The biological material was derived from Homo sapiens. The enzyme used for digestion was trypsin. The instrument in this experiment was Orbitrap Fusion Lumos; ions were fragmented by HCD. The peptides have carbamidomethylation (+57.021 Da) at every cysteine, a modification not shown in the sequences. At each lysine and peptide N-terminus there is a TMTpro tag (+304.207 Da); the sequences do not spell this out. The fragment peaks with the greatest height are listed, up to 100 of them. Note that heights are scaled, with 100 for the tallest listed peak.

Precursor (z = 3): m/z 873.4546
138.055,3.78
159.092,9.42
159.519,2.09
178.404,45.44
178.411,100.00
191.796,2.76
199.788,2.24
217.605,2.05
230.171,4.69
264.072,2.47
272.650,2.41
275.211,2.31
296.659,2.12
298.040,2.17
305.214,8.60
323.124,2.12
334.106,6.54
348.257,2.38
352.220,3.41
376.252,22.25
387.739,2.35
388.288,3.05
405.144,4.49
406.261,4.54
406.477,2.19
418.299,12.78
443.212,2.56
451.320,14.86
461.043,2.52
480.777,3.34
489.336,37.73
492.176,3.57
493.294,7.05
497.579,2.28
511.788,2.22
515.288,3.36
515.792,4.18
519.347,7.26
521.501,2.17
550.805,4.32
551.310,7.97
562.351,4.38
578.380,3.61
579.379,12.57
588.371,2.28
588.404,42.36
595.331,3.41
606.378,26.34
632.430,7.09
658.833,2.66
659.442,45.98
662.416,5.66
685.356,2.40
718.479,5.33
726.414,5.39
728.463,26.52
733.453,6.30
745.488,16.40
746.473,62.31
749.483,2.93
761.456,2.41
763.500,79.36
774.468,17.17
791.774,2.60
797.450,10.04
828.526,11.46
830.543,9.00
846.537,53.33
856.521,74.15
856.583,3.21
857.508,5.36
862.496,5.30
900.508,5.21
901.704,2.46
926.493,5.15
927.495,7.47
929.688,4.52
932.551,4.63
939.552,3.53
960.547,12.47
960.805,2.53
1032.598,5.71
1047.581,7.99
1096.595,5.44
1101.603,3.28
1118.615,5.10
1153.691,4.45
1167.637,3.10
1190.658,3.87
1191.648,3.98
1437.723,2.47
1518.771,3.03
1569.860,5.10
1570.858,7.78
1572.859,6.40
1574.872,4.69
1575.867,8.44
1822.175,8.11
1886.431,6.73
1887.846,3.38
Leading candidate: TSLPAWSAAM[+15.9949]DAGLEAM[+15.9949]QK
Probability: 90%
Calculated mass: 2617.3377 Da
Matched intensity: 24%
Cleavages seen: 14 of 18
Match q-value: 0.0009
Protein match: Triokinase/FMN cyclase (TKFC, Q3LXA3)
Protein positions: 466-484
Protein's organism: Homo sapiens
Observed mass: 2617.342 Da
Residues the ladder does not order: P4-A5, A9-D11, G13-L14
Ion assignments: 159.092 (imm(W)); 305.214 (whole tag); 406.261 (b1); 451.320 (y1); 493.294 (b2); 562.351 (y2-NH3); 578.380 (a3); 579.379 (y2); 588.371 (b3-H2O); 606.378 (b3); 662.416 (y3-CH4SO); 726.414 (y3); 733.453 (y4-CH4SO); 746.473 (a5); 774.468 (b5); 797.450 (y4); 862.496 (y5-CH4SO); 926.493 (y5); 932.551 (a6); 960.547 (b6); 1032.598 (y7-CH4SO); 1047.581 (b7); 1096.595 (y7); 1118.615 (b8); 1167.637 (y8)